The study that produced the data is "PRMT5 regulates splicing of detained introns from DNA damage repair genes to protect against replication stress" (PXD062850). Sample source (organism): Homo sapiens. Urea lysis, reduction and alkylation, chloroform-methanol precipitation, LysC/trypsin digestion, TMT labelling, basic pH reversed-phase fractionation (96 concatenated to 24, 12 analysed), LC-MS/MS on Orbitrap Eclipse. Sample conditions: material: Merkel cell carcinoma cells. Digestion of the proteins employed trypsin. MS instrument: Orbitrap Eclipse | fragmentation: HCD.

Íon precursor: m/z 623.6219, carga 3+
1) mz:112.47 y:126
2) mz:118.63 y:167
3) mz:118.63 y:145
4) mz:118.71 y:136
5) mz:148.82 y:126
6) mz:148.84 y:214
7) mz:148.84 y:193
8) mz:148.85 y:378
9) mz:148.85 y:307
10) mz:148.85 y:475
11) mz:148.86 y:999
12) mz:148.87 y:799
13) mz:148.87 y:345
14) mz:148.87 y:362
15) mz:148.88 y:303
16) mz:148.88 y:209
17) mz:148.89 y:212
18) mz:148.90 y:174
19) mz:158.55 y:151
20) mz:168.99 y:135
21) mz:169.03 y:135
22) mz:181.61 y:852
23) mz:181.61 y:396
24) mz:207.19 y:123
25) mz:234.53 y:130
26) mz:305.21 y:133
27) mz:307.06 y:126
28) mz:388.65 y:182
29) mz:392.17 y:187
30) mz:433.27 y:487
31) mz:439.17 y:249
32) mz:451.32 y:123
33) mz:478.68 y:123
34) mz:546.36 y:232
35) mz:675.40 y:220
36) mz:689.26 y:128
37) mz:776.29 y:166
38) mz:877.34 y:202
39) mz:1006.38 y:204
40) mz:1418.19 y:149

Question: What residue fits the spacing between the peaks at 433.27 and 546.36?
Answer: Spacing 113.09 -> leucine or isoleucine (L/I), residue mass 113.08.

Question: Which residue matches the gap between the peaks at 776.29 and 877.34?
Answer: The gap is 101.05, which matches threonine (T), residue mass 101.05.

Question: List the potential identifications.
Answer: [+304.2071]-QIESTETSC[+57.0215]HGC[+57.0215]R
How sure: very strong
Other candidates: none

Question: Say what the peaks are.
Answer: 392.17 -> y3 | 689.26 -> y5 | 776.29 -> y6 | 388.65 -> y6 2+ | 877.34 -> y7 | 439.17 -> y7 2+ | 1006.38 -> y8 | 433.27 -> b1 | 546.36 -> b2 | 675.40 -> b3 | 305.21 -> whole tag

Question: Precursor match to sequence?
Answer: Calculated m/z: 623.6232; error: -2.1 ppm.

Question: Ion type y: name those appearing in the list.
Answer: y3, y5, y6, y7 and y8.

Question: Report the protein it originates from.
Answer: E3 ubiquitin-protein ligase RNF114 (RNF114, Q9Y508), residues 83 to 95.